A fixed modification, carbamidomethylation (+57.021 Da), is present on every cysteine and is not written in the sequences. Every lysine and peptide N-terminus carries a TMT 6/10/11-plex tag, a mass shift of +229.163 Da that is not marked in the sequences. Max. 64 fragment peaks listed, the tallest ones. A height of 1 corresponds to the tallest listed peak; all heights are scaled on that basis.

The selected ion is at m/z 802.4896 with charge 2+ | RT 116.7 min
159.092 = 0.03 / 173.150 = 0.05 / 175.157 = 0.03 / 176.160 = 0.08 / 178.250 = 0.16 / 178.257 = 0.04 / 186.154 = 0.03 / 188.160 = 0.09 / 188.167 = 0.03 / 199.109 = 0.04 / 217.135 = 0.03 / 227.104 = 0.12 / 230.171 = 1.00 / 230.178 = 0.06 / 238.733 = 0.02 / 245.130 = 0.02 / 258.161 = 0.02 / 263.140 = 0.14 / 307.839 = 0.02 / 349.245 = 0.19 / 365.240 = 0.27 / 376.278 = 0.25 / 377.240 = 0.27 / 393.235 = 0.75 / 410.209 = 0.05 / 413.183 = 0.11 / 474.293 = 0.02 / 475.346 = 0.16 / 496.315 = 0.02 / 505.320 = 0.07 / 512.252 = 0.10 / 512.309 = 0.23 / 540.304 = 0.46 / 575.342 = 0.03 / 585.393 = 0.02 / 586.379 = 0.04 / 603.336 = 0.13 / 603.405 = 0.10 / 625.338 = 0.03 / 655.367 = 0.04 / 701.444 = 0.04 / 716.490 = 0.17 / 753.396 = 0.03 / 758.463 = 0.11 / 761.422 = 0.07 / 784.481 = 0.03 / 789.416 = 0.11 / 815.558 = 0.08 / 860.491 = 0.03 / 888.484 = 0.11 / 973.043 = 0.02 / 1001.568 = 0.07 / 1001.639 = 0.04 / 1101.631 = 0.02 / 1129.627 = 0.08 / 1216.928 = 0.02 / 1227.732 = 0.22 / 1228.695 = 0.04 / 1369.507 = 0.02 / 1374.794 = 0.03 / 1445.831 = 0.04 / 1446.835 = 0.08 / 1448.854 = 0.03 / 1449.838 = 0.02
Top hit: FPEWVLQVK
Confidence in the match: high
Mods: only the fixed ones
Molecular formula: C73[13C]8H124N14[15N]2O17
Intensity explained: 52%
Bond coverage: 8 of 8
Taxon: Desulfitobacterium hafniense
Measured neutral mass: 1602.965 Da
Residues whose order the peaks leave open: none
Ions assigned:
  230.171 whole tag
  377.240 b_1
  376.278 y_1
  1227.732 y_8
  349.245 a_1
  716.490 y_4
  475.346 y_2
  603.336 b_3
  789.416 b_4
  413.183 internal PEW
  888.484 b_5
  603.405 y_3
  512.252 internal PEWV
  1129.627 b_7
  815.558 y_5
  1001.568 b_6
  761.422 a_4
  1001.639 y_6
  586.379 y_3-NH3
  1228.695 b_8
  860.491 a_5
  625.338 internal PEWVL
  753.396 internal PEWVLQ
  159.092 immonium W
  575.342 a_3
  474.293 b_2
  1101.631 a_7
  585.393 y_3-H2O

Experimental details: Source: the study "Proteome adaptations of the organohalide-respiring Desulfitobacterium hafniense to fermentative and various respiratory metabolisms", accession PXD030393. Organism: Desulfitobacterium hafniense DCB-2. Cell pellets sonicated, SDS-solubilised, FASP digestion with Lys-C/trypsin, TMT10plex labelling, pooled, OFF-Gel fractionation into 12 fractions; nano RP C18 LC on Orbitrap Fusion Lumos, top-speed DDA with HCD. Recorded for this sample: strain: DCB-2; material: cells; extract: OFF-Gel peptide fraction; fraction: 07. Proteolytic enzyme: trypsin. Fragment spectra were generated by HCD and measured on Orbitrap Fusion Lumos.